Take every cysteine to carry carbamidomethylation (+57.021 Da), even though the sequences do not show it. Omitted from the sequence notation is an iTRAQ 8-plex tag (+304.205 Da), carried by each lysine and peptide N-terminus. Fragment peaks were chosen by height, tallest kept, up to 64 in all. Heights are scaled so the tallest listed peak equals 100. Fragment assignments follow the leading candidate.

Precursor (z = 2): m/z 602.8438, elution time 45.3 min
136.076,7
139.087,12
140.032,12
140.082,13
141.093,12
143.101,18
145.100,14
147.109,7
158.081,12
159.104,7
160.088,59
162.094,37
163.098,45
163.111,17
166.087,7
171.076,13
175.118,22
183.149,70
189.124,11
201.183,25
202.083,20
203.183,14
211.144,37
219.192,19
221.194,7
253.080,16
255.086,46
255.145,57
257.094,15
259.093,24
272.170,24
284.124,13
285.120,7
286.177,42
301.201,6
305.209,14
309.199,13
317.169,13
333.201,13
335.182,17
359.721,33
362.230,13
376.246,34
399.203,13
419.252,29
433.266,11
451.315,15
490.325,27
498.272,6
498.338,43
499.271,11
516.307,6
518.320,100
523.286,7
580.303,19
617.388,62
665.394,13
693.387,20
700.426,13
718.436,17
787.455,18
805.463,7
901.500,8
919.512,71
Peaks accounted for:
  518.320 b3+
  919.512 b7+
  617.388 b4+
  286.177 y3+
  419.252 b2+
  490.325 a3+
  787.455 b6-H2O+
  718.436 b5+
  305.209 intact tag
  362.230 b1+
  700.426 b5-H2O+
  189.124 y2+
  901.500 b7-H2O+
  805.463 b6+
Putative IDs:
  GGVVTSNPLG - 0.99
Mods: only the fixed ones; Formula: C45[13C]7H89N14[15N]O17; Calculated monoisotopic mass: 1203.6766 Da; Intensity explained: 30%; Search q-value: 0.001; Source protein: Very long-chain specific acyl-CoA dehydrogenase, mitochondrial (ACADVL, P49748); Location: 645-654; Taxon: Homo sapiens; Observed mass: 1203.673 Da; Residues whose order the peaks leave open: L9-G10

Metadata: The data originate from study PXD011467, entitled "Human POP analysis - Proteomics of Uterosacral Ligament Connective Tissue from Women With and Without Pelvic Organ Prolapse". Organism: Homo sapiens. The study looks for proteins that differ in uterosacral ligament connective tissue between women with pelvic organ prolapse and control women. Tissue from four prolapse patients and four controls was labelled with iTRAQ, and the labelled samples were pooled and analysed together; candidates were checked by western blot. Conditions of this sample: material: uterosacral ligament connective tissue. Digest: trypsin. Measurements were performed with Q Exactive as the instrument.